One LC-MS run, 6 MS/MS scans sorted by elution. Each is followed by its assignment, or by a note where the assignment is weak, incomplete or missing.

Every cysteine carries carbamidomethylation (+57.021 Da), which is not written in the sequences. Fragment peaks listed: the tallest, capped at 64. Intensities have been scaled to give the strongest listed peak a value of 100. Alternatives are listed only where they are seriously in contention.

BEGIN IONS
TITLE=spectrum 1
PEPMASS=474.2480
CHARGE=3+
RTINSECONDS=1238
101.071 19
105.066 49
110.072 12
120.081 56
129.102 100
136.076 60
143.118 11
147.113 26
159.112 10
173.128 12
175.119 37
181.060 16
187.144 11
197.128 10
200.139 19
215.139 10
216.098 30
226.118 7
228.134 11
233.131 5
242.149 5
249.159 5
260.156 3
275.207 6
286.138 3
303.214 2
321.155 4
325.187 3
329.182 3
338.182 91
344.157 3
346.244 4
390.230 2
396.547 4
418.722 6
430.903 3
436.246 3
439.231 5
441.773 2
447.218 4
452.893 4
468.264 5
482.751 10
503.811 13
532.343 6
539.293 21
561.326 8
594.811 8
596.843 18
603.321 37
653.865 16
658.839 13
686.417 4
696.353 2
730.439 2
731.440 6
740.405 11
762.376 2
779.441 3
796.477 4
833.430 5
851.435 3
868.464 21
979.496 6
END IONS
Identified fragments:
175.119  y1
338.182  y2
418.722  y6²⁺
482.751  y7²⁺
539.293  y8²⁺
603.321  y9²⁺
216.098  b2
344.157  b3
321.155  y2-NH3
594.811  y9-NH3²⁺
658.839  y10-NH3²⁺
439.231  b4-H2O
101.071  immonium Q
136.076  immonium Y
Assignment: SQQLQNLRDYR
Assignment confidence: 0.90
Calculated mass: 1419.7219 Da
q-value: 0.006

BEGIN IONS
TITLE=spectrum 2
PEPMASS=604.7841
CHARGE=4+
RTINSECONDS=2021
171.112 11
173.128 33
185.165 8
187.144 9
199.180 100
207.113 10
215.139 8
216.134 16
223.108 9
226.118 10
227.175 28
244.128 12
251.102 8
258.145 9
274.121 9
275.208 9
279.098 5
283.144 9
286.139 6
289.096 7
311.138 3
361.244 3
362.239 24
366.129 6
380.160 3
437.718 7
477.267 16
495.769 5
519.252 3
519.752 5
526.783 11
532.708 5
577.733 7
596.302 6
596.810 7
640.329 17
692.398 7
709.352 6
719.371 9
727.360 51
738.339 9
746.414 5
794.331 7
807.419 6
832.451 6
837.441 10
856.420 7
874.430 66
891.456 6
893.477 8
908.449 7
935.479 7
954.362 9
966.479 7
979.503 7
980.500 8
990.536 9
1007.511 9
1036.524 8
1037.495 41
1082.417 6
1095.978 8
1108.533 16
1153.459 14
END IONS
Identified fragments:
275.208  y2
362.239  y3
477.267  y4
640.329  y5
727.360  y6
874.430  y7
437.718  y7²⁺
1037.495  y8
519.252  y8²⁺
1108.533  y9
227.175  b2
709.352  y6-H2O
856.420  y7-H2O
596.302  b6-H2O
199.180  a2
171.112  int. IG
216.134  int. SK
223.108  int. SY-CO
244.128  int. DK
251.102  int. SY
279.098  int. YD
283.144  int. YF-CO
286.139  int. IGD
289.096  int. CQ
311.138  int. YF
366.129  int. SYD
Assignment: IIGDNTDKYCQAYFSYDSKK
Assignment confidence: 0.90
Calculated mass: 2415.1053 Da
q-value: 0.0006

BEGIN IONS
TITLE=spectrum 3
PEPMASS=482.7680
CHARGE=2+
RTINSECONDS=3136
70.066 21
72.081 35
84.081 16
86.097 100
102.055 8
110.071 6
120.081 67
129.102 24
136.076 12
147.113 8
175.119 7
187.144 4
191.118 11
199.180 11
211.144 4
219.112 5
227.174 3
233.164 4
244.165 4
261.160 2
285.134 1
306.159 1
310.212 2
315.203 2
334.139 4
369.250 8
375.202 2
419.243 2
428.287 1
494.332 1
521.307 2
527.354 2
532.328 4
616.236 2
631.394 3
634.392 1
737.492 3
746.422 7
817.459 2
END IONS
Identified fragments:
175.119  y1
306.159  y2
419.243  y3
532.328  y4
631.394  y5
746.422  y6
817.459  y7
219.112  b2
334.139  b3
191.118  a2
199.180  int. LL-CO
227.174  int. LL
72.081  immonium V
86.097  immonium L/I
120.081  immonium F
Assignment: FADVLLMR
Assignment confidence: 0.99
Calculated mass: 963.5212 Da
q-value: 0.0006

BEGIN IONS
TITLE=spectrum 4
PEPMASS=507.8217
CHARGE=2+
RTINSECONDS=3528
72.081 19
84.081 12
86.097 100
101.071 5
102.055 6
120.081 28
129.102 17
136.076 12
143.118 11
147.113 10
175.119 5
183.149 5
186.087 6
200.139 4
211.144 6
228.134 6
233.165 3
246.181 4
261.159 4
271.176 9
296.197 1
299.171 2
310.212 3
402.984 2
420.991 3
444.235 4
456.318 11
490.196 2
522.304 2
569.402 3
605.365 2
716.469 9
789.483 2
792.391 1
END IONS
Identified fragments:
147.113  y1
246.181  y2
456.318  y4
569.402  y5
716.469  y6
186.087  b3
299.171  b4
129.102  y1-H2O
101.071  a2
271.176  a4
183.149  int. LP-CO
211.144  int. LP
228.134  int. GGI
233.165  int. IF-CO
261.159  int. IF
310.212  int. PLV
72.081  immonium V
84.081  immonium K-NH3
86.097  immonium L/I
120.081  immonium F
Assignment: AGGIFLPLVK
Assignment confidence: 0.90
Calculated mass: 1013.6274 Da
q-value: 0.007

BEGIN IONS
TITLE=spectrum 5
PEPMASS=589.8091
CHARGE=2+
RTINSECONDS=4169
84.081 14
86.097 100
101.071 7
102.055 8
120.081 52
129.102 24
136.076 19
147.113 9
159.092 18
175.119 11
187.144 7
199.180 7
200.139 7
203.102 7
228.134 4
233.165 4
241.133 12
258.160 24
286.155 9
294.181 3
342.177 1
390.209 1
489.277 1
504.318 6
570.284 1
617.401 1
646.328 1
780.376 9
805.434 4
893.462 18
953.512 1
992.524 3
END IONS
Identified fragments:
175.119  y1
390.209  y3
780.376  y6
893.462  y7
992.524  y8
286.155  b2
258.160  a2
86.097  immonium L/I
101.071  immonium Q
120.081  immonium F
159.092  immonium W
Assignment: WVLGFWQSR
Assignment confidence: 0.75

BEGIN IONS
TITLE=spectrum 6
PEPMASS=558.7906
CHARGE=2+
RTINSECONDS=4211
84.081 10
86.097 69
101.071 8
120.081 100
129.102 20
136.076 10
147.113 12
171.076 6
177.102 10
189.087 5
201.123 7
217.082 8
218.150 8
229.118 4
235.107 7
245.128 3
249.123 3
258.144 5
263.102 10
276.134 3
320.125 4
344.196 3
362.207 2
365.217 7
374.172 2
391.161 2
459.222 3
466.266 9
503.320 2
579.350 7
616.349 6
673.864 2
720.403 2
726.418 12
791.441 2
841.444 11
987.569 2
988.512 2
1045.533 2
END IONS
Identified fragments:
147.113  y1
365.217  y3
466.266  y4
579.350  y5
726.418  y6
841.444  y7
276.134  b2
391.161  b3
129.102  y1-H2O
235.107  int. DF-CO
263.102  int. DF
344.196  int. FLT-H2O
362.207  int. FLT
84.081  immonium K-NH3
86.097  immonium L/I
120.081  immonium F
Assignment: M[Oxidation]KDFLTAFK
Assignment confidence: 0.90
Calculated mass: 1115.5685 Da
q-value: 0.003

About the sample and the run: Protease used: trypsin. MS instrument: Q Exactive HF.